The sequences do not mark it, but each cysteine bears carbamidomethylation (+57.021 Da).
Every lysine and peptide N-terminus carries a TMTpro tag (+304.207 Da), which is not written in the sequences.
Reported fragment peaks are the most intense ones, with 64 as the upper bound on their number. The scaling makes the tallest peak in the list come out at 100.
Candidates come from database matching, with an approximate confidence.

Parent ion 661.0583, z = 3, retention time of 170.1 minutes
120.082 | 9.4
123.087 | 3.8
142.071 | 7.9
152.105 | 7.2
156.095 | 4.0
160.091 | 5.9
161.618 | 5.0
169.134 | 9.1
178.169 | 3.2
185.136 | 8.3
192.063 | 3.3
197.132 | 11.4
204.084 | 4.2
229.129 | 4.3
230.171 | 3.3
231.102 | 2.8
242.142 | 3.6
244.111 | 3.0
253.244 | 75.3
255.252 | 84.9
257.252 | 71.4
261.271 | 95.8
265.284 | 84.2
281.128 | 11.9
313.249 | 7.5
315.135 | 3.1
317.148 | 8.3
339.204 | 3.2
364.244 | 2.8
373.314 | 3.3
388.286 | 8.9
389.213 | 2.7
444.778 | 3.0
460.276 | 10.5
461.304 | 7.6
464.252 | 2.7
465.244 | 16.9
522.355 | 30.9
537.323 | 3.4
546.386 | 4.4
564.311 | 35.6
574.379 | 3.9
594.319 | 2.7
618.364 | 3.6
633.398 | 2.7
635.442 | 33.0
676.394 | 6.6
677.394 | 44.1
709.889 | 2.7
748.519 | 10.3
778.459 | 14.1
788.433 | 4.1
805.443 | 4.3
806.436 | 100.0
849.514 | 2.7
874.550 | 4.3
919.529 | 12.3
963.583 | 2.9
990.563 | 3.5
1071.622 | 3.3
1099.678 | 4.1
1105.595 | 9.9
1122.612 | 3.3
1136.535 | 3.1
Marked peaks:
522.355  y2 +KA
635.442  y3 +L
748.519  y4 +I
465.244  b1 +C
564.311  b2 +V
677.394  b3 +L
806.436  b4 +E
919.529  b5 +L
990.563  b6 +A
1105.595  b7 +D
788.433  b4-H2O
Peptide: CVLELADQILKA - 99%
Modified residues: only the fixed ones
Molecular formula: C76[13C]14H155N17[15N]4O25S
Calculated mass: 1980.1575 Da
Precursor mass error: -2.2 ppm
Cleavages seen: 10 of 11
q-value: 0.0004
Protein's organism: Cricetulus griseus
Cleavage: one end was not made by the enzyme
Stretches of unproven order: K11-A12

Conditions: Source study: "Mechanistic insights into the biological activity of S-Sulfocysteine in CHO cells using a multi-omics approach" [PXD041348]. The sample material stems from Cricetulus griseus. Conditions of this sample: run type: fraction series; strain: CHO-K1 GS; material: cells; extract: tryptic peptides, high pH reversed-phase fraction; fraction: fraction 3. Digested with trypsin. MS/MS acquired on timsTOF Pro.